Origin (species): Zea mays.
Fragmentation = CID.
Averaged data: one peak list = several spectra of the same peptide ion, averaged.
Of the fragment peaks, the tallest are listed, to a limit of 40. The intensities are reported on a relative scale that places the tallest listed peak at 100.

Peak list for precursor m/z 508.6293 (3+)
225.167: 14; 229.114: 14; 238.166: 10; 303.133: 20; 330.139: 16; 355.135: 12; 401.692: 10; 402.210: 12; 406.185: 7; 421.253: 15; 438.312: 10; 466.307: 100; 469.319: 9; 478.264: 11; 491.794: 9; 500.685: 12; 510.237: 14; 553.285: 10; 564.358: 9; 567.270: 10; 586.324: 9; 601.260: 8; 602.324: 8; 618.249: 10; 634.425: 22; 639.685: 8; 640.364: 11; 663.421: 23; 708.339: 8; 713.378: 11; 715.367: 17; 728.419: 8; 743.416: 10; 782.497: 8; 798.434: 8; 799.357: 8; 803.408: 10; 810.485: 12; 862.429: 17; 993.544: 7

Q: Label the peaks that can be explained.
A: 402.210 [y3], 586.324 [y5], 715.367 [y6], 862.429 [y7], 466.307 [b4], 438.312 [a4], 421.253 [ALVH internal]

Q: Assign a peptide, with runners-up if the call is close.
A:
  RLPVPVFEALVHF (confidence 0.99)